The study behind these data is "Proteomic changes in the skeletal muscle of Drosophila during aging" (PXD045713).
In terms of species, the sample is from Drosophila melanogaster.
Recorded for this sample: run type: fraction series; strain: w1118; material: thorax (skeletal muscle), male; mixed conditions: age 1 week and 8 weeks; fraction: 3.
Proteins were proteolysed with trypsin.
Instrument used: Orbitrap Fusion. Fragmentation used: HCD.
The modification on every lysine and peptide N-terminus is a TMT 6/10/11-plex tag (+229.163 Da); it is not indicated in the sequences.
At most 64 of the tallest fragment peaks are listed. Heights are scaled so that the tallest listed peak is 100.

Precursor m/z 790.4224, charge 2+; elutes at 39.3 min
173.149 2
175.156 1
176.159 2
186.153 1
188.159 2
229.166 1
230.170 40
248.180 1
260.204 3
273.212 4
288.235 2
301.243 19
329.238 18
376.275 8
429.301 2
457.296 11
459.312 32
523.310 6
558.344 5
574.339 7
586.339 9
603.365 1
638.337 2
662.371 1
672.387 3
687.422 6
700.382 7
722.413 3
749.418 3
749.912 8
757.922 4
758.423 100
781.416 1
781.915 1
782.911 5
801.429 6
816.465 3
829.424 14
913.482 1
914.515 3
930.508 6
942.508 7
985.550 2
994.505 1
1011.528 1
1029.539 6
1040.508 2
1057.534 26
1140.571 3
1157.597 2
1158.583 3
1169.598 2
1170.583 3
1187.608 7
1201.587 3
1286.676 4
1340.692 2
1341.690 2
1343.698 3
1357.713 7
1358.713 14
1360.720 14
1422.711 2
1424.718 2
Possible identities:
1. VQENELDM[Oxidation]K 0.99
Modifications: oxidation on M8; Monoisotopic mass: 1578.8329 Da; Error: -1.7 ppm; Matched intensity: 76%; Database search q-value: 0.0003; Measured neutral mass: 1578.830 Da; Order not shown by the fragments: none
Peaks accounted for: 376.275 [y1], 523.310 [y2], 638.337 [y3], 994.505 [y6], 329.238 [b1], 457.296 [b2], 586.339 [b3], 700.382 [b4], 829.424 [b5], 942.508 [b6], 1057.534 [b7], 459.312 [y2-64], 574.339 [y3-64], 687.422 [y4-64], 816.465 [y5-64], 930.508 [y6-64], 1187.608 [y8-64], 1040.508 [b7-17], 1140.571 [b8-64], 301.243 [a1], 429.301 [a2], 558.344 [a3], 672.387 [a4], 801.429 [a5], 914.515 [a6], 1029.539 [a7], 758.423 [precursor-64(2+)], 781.416 [precursor-18(2+)], 781.915 [precursor-17(2+)], 230.170 [intact tag]